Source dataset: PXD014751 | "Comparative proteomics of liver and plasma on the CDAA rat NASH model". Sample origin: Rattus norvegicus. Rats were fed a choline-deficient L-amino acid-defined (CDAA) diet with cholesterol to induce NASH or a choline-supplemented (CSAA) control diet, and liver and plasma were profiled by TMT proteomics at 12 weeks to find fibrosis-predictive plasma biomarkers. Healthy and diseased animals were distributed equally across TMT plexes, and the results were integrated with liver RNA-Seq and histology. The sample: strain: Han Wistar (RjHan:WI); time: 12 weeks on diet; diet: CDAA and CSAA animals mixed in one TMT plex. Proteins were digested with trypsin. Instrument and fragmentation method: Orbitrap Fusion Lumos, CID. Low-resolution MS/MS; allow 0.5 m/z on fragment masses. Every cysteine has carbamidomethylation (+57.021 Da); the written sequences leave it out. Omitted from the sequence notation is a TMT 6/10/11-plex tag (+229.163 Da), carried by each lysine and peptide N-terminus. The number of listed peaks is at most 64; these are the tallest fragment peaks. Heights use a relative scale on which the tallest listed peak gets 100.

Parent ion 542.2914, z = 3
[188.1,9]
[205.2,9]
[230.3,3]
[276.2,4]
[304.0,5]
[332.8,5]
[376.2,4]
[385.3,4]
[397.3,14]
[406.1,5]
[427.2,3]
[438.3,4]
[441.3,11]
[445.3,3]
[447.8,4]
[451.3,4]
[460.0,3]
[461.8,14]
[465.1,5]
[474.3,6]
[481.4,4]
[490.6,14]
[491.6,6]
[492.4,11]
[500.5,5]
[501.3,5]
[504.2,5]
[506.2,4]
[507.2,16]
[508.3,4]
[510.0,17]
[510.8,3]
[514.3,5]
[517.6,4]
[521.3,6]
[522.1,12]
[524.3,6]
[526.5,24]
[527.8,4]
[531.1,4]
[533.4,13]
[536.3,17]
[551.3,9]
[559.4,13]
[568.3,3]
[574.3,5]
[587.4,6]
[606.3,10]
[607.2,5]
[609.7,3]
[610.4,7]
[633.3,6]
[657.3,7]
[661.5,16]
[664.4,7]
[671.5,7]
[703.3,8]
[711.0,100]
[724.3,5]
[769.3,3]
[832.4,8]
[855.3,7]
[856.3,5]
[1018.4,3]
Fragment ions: y1 +W (205.2), y4 +NRV (574.3), y5 +E (703.3), y6 +E (832.4), b2 +HA (438.3), b3 +L (551.3), b4 +L (664.4), b5^2 +E (397.3), b6^2 +E (461.8), b7^2 +E (526.5), b9^2 +NR (661.5), b9^3 (441.3), b10^2 +V (711.0), y1-17 (188.1), precursor-18^3 (536.3)
Hits:
#1 HALLEEENRVW | 99%
Modifications: only the fixed ones; Theoretical neutral mass: 1623.8572 Da; Matched intensity: 46%; Bond coverage: 8 of 10; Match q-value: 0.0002; Protein: Plexin-B2 (Plxnb2, A6K7K6); Position in protein: 1582-1592; Neutral mass: 1623.852 Da; Order taken from the database: H1-A2, N8-R9